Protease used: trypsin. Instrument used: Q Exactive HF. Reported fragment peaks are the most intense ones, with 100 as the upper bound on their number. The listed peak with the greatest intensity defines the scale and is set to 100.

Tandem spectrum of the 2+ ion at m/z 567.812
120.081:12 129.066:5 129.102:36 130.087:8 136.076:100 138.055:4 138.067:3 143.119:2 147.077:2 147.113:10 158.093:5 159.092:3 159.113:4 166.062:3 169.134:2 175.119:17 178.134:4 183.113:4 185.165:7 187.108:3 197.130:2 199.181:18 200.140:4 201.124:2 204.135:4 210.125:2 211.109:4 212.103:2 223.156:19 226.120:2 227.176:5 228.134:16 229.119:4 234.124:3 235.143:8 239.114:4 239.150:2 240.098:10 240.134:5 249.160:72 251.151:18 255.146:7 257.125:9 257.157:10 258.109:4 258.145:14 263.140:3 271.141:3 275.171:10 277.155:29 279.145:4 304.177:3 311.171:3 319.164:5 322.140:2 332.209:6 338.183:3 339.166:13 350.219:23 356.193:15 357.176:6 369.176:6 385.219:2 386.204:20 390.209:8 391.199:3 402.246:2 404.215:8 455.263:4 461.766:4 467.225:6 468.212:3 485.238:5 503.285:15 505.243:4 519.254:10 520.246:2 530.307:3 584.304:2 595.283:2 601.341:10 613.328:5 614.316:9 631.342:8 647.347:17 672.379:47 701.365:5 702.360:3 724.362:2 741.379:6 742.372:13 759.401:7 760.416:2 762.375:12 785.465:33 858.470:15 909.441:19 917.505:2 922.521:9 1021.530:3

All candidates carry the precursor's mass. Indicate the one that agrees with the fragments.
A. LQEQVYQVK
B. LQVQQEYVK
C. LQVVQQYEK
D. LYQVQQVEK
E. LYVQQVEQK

Final answer: E, LYVQQVEQK. A count of matched b and y ions gives 2 for A, 2 for B, 2 for C, 6 for D and 9 for E.

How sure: 99%
Fragment assignments: 147.113 is y1 | 275.171 is y2 | 404.215 is y3 | 503.285 is y4 | 631.342 is y5 | 759.401 is y6 | 858.470 is y7 | 1021.530 is y8 | 277.155 is b2 | 129.102 is y1-H2O | 130.087 is y1-NH3 | 258.145 is y2-NH3 | 386.204 is y3-H2O | 613.328 is y5-H2O | 614.316 is y5-NH3 | 742.372 is y6-NH3 | 249.160 is a2 | 339.166 is internal QVE-H2O | 356.193 is internal VQQ | 357.176 is internal QVE | 391.199 is internal YVQ | 455.263 is internal VQQV | 485.238 is internal QQVE | 519.254 is internal YVQQ | 136.076 is Imm-Y
Likely interfering peptide: VIHLAAQAGVR/2 at m/z 567.84, with 175.119 is y1 | 350.219 is b3 | 402.246 is y4 | 530.307 is y5 | 601.341 is y6 | 672.379 is y7 | 785.465 is y8 | 922.521 is y9